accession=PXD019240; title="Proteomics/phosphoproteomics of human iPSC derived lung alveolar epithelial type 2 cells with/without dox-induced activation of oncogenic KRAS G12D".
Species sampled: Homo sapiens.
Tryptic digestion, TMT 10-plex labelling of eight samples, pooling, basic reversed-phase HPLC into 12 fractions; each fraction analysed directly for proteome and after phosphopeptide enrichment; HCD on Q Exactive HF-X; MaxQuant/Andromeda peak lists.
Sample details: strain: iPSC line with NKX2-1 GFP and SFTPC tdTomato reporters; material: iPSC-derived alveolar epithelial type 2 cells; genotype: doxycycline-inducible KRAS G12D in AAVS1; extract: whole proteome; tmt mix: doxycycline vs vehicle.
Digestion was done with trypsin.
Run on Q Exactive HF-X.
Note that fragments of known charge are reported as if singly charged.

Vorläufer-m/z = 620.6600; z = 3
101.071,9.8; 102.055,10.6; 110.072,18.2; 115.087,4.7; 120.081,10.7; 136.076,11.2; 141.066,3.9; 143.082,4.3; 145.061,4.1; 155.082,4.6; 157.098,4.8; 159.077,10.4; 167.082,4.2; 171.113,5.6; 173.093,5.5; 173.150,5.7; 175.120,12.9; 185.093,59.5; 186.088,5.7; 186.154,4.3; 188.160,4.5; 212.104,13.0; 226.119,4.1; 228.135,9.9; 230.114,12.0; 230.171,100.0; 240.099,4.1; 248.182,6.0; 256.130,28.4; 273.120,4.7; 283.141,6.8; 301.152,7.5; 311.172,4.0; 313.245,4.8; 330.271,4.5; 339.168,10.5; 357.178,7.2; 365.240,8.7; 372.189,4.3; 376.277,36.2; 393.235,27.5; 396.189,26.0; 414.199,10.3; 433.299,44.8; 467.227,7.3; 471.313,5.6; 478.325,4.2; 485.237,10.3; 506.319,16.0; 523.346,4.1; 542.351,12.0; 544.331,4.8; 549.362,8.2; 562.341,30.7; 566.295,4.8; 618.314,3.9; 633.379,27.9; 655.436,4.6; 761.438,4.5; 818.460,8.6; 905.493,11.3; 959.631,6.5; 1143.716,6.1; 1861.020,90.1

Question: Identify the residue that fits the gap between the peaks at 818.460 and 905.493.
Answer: The residue mass of serine (S) is 87.032, which matches the gap of 87.033.

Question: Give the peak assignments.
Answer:
| m/z | ion |
|---|---|
| 101.07 | Imm-Q |
| 102.06 | Imm-E |
| 115.09 | internal AA-CO |
| 141.07 | internal TG-H2O |
| 143.08 | internal AA |
| 145.06 | internal SG |
| 155.08 | internal AT-H2O |
| 157.10 | a2 |
| 159.08 | internal TG |
| 167.08 | b2-H2O |
| 171.11 | internal AV |
| 173.09 | internal AT |
| 185.09 | b2 |
| 186.09 | internal GQ |
| 212.10 | internal ATG-H2O |
| 228.14 | a3 |
| 230.11 | internal ATG |
| 230.17 | intact tag |
| 256.13 | b3 |
| 273.12 | internal SGQ |
| 301.15 | internal AATG |
| 339.17 | b4-H2O |
| 357.18 | b4 |
| 376.28 | y1 |
| 396.19 | b5-H2O |
| 414.20 | b5 |
| 433.30 | y2 |
| 467.23 | b6-H2O |
| 485.24 | b6 |
| 544.33 | y3-H2O |
| 562.34 | y3 |
| 566.30 | b7-H2O |
| 633.38 | y4 |
| 761.44 | y5 |
| 818.46 | y6 |
| 905.49 | y7 |

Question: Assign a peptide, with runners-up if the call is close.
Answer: [Acetyl]-AAATGAVAASAASGQAEGK[TMT6plex] (prob. 0.99)

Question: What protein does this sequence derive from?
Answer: SAFB-like transcription modulator (SLTM, Q9NWH9), residues 2 to 20.